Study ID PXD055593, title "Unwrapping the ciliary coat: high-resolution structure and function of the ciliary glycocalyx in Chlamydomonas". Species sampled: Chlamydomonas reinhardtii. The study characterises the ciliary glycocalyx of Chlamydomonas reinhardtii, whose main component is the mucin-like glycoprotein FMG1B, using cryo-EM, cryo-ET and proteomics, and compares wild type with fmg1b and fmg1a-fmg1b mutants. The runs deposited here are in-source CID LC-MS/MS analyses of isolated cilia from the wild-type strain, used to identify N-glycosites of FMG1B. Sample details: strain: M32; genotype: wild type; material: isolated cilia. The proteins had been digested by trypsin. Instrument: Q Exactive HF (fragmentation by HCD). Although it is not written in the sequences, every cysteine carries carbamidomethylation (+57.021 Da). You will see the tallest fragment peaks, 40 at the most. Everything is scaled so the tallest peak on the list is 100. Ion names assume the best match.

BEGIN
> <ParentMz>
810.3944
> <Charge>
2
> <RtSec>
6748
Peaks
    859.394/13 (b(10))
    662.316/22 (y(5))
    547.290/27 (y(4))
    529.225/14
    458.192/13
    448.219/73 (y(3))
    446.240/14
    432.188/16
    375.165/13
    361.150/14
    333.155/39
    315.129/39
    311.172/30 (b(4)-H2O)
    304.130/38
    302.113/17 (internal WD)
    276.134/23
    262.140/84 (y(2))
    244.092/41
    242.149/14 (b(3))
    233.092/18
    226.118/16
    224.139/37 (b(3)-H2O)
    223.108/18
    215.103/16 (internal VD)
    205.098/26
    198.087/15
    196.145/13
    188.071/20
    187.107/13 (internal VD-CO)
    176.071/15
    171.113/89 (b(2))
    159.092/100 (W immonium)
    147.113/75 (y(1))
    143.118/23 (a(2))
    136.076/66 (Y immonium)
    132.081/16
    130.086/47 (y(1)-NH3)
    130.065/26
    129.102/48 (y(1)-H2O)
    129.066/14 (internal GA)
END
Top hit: LGASYAAGD[Dehydrated]AVDVWDK
Probability correct: 0.45
Close rivals: LGAS[Dehydrated]YAAGDAVDVWDK (0.40)